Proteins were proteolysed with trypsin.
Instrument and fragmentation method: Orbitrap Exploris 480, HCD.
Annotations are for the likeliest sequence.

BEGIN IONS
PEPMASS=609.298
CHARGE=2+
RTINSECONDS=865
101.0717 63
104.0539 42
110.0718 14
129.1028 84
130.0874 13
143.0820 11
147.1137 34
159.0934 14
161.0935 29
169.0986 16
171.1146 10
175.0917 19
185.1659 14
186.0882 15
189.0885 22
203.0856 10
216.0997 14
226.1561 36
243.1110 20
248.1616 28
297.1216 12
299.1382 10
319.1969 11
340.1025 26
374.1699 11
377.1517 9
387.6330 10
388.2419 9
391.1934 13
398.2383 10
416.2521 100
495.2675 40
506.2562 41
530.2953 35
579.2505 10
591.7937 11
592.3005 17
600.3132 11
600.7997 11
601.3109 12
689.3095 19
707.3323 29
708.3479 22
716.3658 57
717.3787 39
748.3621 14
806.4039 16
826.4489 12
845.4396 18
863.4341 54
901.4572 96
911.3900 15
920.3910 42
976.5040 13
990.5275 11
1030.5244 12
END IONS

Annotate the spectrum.
mz,ion
147.1137,y1
248.1616,y2
319.1969,y3
416.2521,y4
530.2953,y5
901.4572,y8
189.0885,b2
374.1699,b4
129.1028,y1-H2O
130.0874,y1-NH3
398.2383,y4-H2O
506.2562,y9-H2O 2+
299.1382,b3-H2O
161.0935,a2
101.0717,immonium Q
159.0934,immonium W

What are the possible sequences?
{"TSQGQWNPATK": "90%"}

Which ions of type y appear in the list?
y1, y2, y3, y4, y5 and y8.

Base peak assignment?
That peak, m/z 416.2521, is y4: the last 4 residues (PATK), charge 1+.

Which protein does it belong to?
Uncharacterized protein (C3Y92_16315, A0A4P6HNA9, Solidesulfovibrio carbinolicus), residues 73 to 83.

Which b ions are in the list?
b2 and b4.